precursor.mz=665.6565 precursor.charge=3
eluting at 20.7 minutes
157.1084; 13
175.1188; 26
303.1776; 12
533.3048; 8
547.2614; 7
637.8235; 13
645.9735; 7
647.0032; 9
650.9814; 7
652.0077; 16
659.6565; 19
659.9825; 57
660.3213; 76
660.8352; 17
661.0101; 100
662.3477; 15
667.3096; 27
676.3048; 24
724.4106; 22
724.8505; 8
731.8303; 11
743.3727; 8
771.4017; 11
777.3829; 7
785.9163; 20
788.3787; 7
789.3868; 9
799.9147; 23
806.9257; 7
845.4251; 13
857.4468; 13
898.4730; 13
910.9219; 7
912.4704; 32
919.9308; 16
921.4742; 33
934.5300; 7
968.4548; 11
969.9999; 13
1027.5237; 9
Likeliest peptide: RGGFEEIGSREDELTGSR, 0.99
Calculated monoisotopic mass: 1993.9453 Da | Error: +1.2 ppm | Observed mass: 1993.948 Da
Peak identities:
prec-NH3³⁺+i: 660.3213
prec-NH3³⁺: 659.9825
b12²⁺: 667.3096
y1: 175.1188
b6: 676.3048
prec-H2O³⁺: 659.6565
y17²⁺: 919.9308
y6: 662.3477
y1-H2O: 157.1084
b13²⁺: 731.8303
b7: 789.3868
y5: 533.3048
y13²⁺: 724.8505
b5: 547.2614
b17²⁺: 910.9219
b14²⁺: 788.3787

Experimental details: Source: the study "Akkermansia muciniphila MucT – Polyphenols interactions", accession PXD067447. This sample is of Akkermansia muciniphila ATCC BAA-835 origin. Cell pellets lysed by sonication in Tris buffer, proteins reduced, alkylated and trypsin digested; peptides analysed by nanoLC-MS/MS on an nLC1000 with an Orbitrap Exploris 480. Sample details: strain: MucT (ATCC BAA-835); material: cells; medium: basal medium; treatment: vehicle control; time: 21 h. Proteolysis: trypsin. Instrument: Orbitrap Exploris 480 (fragmentation by HCD).